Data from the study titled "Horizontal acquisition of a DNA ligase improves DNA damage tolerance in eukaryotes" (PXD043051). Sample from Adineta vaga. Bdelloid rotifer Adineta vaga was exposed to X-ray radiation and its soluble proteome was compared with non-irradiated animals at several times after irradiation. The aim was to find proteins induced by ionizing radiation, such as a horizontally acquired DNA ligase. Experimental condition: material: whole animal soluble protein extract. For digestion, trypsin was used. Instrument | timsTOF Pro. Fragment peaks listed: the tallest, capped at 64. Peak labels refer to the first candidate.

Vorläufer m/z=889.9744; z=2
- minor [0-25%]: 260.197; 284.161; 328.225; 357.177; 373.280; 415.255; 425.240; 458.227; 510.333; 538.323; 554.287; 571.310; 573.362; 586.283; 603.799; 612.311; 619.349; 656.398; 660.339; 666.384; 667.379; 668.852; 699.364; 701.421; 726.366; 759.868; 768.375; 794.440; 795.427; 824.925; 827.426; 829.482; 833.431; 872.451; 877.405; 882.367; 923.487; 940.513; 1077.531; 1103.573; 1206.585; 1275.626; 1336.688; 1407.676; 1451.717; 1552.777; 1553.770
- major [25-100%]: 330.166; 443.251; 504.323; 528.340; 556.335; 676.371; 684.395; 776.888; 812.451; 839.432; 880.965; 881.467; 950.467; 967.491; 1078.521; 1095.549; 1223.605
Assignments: 839.432 [y7], 443.251 [b4], 676.371 [y6], 1095.549 [y9], 967.491 [y8], 1223.605 [y10], 881.467 [prec-17^2], 684.395 [b6], 556.335 [b5], 776.888 [y13^2], 880.965 [prec-18^2], 812.451 [b7], 528.340 [a5], 1078.521 [y9-17], 504.323 [y4], 950.467 [y8-17], 330.166 [internal LTD], 425.240 [b4-18], 458.227 [internal TDLQ], 940.513 [b8], 373.280 [y3], 768.375 [y13-17^2], 1206.585 [y10-17], 833.431 [y14^2], 619.349 [y5], 538.323 [b5-18], 260.197 [y2], 1451.717 [y12], 795.427 [b7-17], 668.852 [y11^2], 612.311 [y10^2], 666.384 [b6-18], 1336.688 [y11], 660.339 [y11-17^2], 726.366 [y12^2], 794.440 [b7-18], 1553.770 [y13 iso1], 1103.573 [b9], 1275.626 [b11], 656.398 [a6], 603.799 [y10-17^2], 923.487 [b8-17], 328.225 [b3], 1552.777 [y13], 1077.531 [y9-18], 357.177 [internal DLQ], 415.255 [a4], 824.925 [y14-17^2]
Matches:
#1 LLTDLQQQYGDMLIK (near certain)
Formula: C79H131N19O25S; Explained intensity: 89%; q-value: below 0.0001; Measured neutral mass: 1777.934 Da